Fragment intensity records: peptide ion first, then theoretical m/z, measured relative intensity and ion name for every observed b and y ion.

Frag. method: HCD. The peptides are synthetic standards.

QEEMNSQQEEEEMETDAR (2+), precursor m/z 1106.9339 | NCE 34
- 246.156 : 100.0% y2
- 1238.484 : 56.4% y10
- 1109.442 : 43.1% y9
- 387.151 : 39.4% b3
- 1366.543 : 39.0% y11
- 722.314 : 37.2% y6
- 980.399 : 32.1% y8
- 462.231 : 31.1% y4
- 1581.633 : 30.8% y13
- 175.119 : 29.3% y1
- 851.356 : 29.1% y7
- 1695.676 : 27.5% y14
- 258.108 : 26.7% b2
- 591.273 : 26.3% y5
- 1494.601 : 18.4% y12
- 361.183 : 14.5% y3
- 1826.717 : 10.0% y15
- 1955.759 : 7.0% y16

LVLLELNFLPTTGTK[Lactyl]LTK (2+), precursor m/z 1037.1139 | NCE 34
- 1018.578 : 100.0% y9
- 213.160 : 46.4% b2
- 326.244 : 42.7% b3
- 1131.662 : 31.5% y10
- 147.113 : 18.1% y1
- 561.361 : 13.5% y4
- 568.370 : 13.5% b5
- 439.328 : 13.1% b4
- 1505.857 : 11.9% y13
- 820.477 : 10.6% y7

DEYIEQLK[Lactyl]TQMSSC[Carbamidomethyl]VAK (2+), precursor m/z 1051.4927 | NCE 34
- 245.077 : 100.0% b2
- 408.140 : 82.2% b3
- 147.113 : 29.0% y1
- 218.150 : 25.7% y2
- 521.224 : 13.7% b4
- 317.218 : 7.8% y3

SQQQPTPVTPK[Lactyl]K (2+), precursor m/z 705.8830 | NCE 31
- 939.551 : 100.0% y8
- 444.282 : 66.3% y3
- 344.156 : 45.5% b3
- 216.098 : 42.9% b2
- 741.451 : 34.6% y6
- 472.215 : 27.4% b4
- 545.329 : 16.2% y4
- 147.113 : 12.2% y1
- 347.229 : 11.1% y2
- 1195.668 : 10.9% y10
- 842.498 : 5.8% y7
- 662.367 : 4.7% y11(2+)
- 371.229 : 4.2% y6(2+)
- 1067.609 : 3.2% y9
- 644.398 : 1.3% y5
- 967.484 : 1.1% b9
- 1064.537 : 1.0% b10

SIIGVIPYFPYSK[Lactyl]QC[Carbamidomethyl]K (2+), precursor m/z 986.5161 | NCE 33
- 371.229 : 100.0% b4
- 470.297 : 59.3% b5
- 201.123 : 55.3% b2
- 314.207 : 22.1% b3
- 751.871 : 13.7% y11(2+)
- 147.113 : 4.0% y1

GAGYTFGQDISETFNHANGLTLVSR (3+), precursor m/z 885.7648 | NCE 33
- 1030.014 : 100.0% y19(2+)
- 930.537 : 83.2% y9
- 859.500 : 69.9% y8
- 823.418 : 69.5% y15(2+)
- 1103.548 : 58.3% y20(2+)
- 1067.596 : 57.7% y10
- 937.474 : 52.2% y17(2+)
- 1181.639 : 49.1% y11
- 186.087 : 48.6% b3
- 1154.072 : 42.8% y21(2+)
- 1645.829 : 35.3% y15
- 879.960 : 35.1% y16(2+)
- 262.151 : 33.7% y2
- 1429.755 : 33.7% y13
- 745.457 : 32.6% y7
- 1328.707 : 30.5% y12
- 575.351 : 28.1% y5
- 450.198 : 19.7% b5
- 361.219 : 18.9% y3
- 715.381 : 16.7% y13(2+)
- 1001.503 : 16.3% y18(2+)
- 175.119 : 15.9% y1
- 534.301 : 13.6% y10(2+)
- 129.066 : 13.6% b2
- 1558.797 : 13.2% y14
- 474.303 : 13.0% y4
- 349.151 : 11.2% b4
- 779.902 : 9.3% y14(2+)
- 688.435 : 7.7% y6
- 591.323 : 7.0% y11(2+)
- 664.857 : 6.9% y12(2+)
- 597.267 : 6.2% b6
- 1758.913 : 5.5% y16

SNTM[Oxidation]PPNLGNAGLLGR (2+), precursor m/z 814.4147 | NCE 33
- 1178.664 : 100.0% y12
- 589.836 : 82.8% y12(2+)
- 1081.611 : 24.0% y11
- 303.130 : 15.8% b3
- 757.432 : 15.5% y8
- 541.309 : 8.2% y11(2+)
- 175.119 : 7.9% y1
- 202.082 : 7.5% b2
- 870.516 : 7.4% y9
- 984.559 : 5.6% y10
- 515.330 : 4.6% y5
- 232.140 : 4.1% y2
- 450.165 : 3.4% b4
- 586.367 : 3.4% y6
- 345.224 : 3.3% y3
- 700.410 : 3.2% y7
- 1325.699 : 1.9% y13
- 458.309 : 1.9% y4
- 663.353 : 1.2% y13(2+)

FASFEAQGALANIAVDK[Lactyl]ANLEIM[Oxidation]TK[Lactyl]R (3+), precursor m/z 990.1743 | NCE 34
- 175.119 : 100.0% y1
- 1092.572 : 78.6% y8
- 1163.609 : 67.3% y9
- 865.445 : 56.1% y6
- 476.283 : 39.3% y3
- 1478.752 : 38.4% y11
- 736.402 : 36.7% y5
- 1207.574 : 30.2% b12
- 623.318 : 29.7% y4
- 978.529 : 28.9% y7
- 909.410 : 26.0% b9
- 1320.658 : 23.6% b13
- 1022.494 : 23.5% b10
- 1363.725 : 20.6% y10
- 1094.586 : 17.2% y19(2+)
- 219.113 : 16.8% b2
- 1391.695 : 15.2% b14
- 1577.820 : 14.4% y12
- 781.352 : 13.5% b7
- 306.145 : 12.6% b3
- 1030.556 : 12.0% y17(2+)
- 375.235 : 11.8% y2

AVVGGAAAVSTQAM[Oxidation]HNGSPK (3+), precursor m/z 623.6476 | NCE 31
- 147.113 : 100.0% y1
- 171.113 : 66.6% b2
- 800.381 : 31.1% y17(2+)
- 1173.532 : 19.9% y11
- 244.166 : 18.0% y2
- 849.915 : 11.4% y18(2+)
- 639.321 : 10.6% y6
- 707.841 : 8.7% y14(2+)
- 672.322 : 6.8% y13(2+)
- 771.870 : 6.3% y16(2+)
- 985.452 : 4.6% y9
- 455.261 : 4.5% b6
- 857.393 : 3.8% y8
- 331.198 : 3.2% y3
- 636.804 : 2.7% y12(2+)
- 327.203 : 2.3% b4
- 1086.500 : 2.0% y10
- 270.181 : 1.9% b3
- 741.362 : 1.6% b16(2+)
- 684.340 : 1.6% b15(2+)
- 388.219 : 1.6% y4
- 786.356 : 1.1% y7
- 1343.637 : 0.6% y13
- 526.298 : 0.4% b7

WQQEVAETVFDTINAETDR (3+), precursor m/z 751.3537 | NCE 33
- 705.316 : 100.0% y6
- 1181.543 : 86.5% y10
- 1034.475 : 56.7% y9
- 919.448 : 43.8% y8
- 818.400 : 31.5% y7
- 175.119 : 30.0% y1
- 591.273 : 29.5% y5
- 591.275 : 29.5% y10(2+)
- 671.315 : 26.1% b5
- 520.236 : 21.2% y4
- 315.145 : 16.9% b2
- 871.394 : 16.2% b7
- 391.194 : 14.0% y3
- 572.246 : 13.5% b4
- 742.352 : 12.2% b6
- 972.442 : 11.1% b8
- 443.204 : 11.0% b3
- 1280.612 : 7.2% y11
- 1071.510 : 3.6% b9
- 290.146 : 3.1% y2